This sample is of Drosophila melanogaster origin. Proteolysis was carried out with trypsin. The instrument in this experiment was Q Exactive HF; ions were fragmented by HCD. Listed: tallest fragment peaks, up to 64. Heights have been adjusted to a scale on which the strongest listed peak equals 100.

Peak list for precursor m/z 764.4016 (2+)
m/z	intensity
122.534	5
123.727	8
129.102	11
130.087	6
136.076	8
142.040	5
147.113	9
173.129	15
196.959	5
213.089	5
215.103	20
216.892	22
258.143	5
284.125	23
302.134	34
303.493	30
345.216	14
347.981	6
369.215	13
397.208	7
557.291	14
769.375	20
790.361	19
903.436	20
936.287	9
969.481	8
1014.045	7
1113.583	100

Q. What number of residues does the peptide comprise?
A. Residues: 14.

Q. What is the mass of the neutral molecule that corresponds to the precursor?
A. The value is 1526.789 Da, the product of (m/z − 1.00728) and 2.

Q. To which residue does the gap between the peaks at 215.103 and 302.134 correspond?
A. Gap of 87.031 observed, consistent with residue mass 87.032 for serine (S).

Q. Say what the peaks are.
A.
1113.58  y10
302.13  b3
284.13  b3-18
215.10  b2
903.44  y8
790.36  y7
557.29  y10^2+
345.22  y3
129.10  y1-18
147.11  y1
397.21  b4-18
130.09  y1-17
213.09  int DP

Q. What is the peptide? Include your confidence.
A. VDSLPLINSEDPTK
Assignment confidence: firm, 99%